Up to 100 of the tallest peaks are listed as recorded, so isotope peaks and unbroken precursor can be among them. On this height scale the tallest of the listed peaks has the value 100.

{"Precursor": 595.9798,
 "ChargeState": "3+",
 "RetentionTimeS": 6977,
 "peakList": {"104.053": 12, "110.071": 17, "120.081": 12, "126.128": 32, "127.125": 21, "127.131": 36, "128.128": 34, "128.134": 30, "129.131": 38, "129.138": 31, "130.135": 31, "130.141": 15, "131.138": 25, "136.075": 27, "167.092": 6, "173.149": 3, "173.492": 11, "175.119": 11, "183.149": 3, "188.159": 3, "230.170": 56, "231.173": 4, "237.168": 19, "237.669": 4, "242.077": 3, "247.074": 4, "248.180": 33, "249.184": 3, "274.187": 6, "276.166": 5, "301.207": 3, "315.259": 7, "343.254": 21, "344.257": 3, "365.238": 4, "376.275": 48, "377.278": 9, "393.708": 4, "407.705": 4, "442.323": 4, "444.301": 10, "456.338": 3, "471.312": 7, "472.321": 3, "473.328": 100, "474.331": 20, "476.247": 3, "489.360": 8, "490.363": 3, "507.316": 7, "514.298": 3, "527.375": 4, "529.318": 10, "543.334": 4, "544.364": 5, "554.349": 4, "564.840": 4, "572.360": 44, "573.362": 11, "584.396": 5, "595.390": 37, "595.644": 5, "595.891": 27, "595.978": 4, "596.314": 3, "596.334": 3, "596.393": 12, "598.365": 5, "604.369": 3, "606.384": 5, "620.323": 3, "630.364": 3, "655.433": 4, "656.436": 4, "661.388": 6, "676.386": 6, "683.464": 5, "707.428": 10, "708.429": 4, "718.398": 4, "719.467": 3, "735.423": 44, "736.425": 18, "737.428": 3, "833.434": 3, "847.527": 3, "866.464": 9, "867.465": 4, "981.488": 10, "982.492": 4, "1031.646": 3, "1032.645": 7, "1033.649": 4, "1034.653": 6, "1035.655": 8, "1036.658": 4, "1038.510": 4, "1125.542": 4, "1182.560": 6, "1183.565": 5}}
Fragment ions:
| m/z | ion |
|---|---|
| 376.275 | y1 |
| 473.328 | y2 |
| 237.168 | y2 2+ |
| 604.369 | y3 |
| 661.388 | y4 |
| 343.254 | b1 |
| 444.301 | b2 |
| 572.360 | b3 |
| 735.423 | b4 |
| 866.464 | b5 |
| 981.488 | b6 |
| 1038.510 | b7 |
| 1125.542 | b8 |
| 1182.560 | b9 |
| 554.349 | b3-H2O |
| 718.398 | b4-NH3 |
| 315.259 | a1 |
| 544.364 | a3 |
| 707.428 | a4 |
| 595.978 | prec 3+ |
| 247.074 | internal-MD |
| 104.053 | immonium M |
| 136.075 | immonium Y |
| 230.170 | intact tag |
| 126.128 | reporter |
| 127.125 | reporter |
| 127.131 | reporter |
| 128.128 | reporter |
| 128.134 | reporter |
| 129.131 | reporter |
| 129.138 | reporter |
| 130.135 | reporter |
| 130.141 | reporter |
| 131.138 | reporter |
| 231.173 | intact tag 13C |
| 237.669 | y2 2+ 13C |
| 344.257 | b1 13C |
| 377.278 | y1 13C |
| 474.331 | y2 13C |
| 573.362 | b3 13C |
| 596.314 | prec 3+ 13C |
| 708.429 | a4 13C |
| 736.425 | b4 13C |
| 737.428 | b4 13C2 |
| 867.465 | b5 13C |
| 982.492 | b6 13C |
| 1183.565 | b9 13C |
Plausible peptides: {"[TMT6plex]-LTQYMDGSGMPK[TMT6plex]": "near certain"}
Mods: a TMT 6/10/11-plex tag on the N-terminus and a TMT 6/10/11-plex tag on K12; Elemental formula: C72[13C]8H130N16[15N]2O23S2; Precursor mass error: -1.7 ppm; Matched intensity: 70%; Observed mass: 1784.918 Da; Stretches of unproven order: none

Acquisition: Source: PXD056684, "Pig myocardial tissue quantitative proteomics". Material from Sus scrofa domesticus was analysed. The sample was digested using trypsin. The fragmentation method was HCD, and the measurements were made on Orbitrap Fusion.